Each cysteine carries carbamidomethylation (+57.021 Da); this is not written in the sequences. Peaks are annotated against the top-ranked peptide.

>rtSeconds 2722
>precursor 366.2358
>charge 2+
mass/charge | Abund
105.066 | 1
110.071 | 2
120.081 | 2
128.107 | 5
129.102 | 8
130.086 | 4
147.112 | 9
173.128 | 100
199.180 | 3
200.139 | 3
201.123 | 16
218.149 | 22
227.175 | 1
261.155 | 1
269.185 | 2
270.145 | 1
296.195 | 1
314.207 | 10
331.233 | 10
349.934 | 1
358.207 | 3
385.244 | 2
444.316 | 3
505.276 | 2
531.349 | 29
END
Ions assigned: 147.112 is y1; 218.149 is y2; 331.233 is y3; 444.316 is y4; 531.349 is y5; 201.123 is b2; 129.102 is y1-H2O; 130.086 is y1-NH3; 200.139 is y2-H2O; 314.207 is y3-NH3; 270.145 is b3-H2O; 173.128 is a2; 199.180 is internal-LI-CO; 227.175 is internal-LI; 385.244 is internal-SLIA
Assignment: SISLIAK
Match probability: 99%
PTMs: none
Chemical formula: C33H62N8O10
Precursor error: -2.5 ppm
Observed mass: 730.457 Da
Order not fixed by the main ion series: S1-I2

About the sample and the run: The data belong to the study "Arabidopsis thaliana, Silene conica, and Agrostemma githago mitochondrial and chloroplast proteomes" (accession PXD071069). The study asks how loss of mitochondrial tRNA and ribosomal protein genes has reshaped the mitochondrial translation machinery, by comparing proteomes of purified mitochondria, purified chloroplasts and total leaf tissue across flowering plants with different mitochondrial gene content. Two biological replicates were taken per species and sample type. This subset holds the Arabidopsis thaliana purified chloroplast replicates. The sample: organism: Arabidopsis thaliana; strain: Col-0; material: purified chloroplasts from rosette leaves; time: about 9 weeks after sowing; medium: potting mix, short day (10 h light); extract: PreOmics iST lysis, S-trap tryptic digest. Proteins were cut into peptides with trypsin. Precursors were fragmented using HCD; instrument: Q Exactive HF.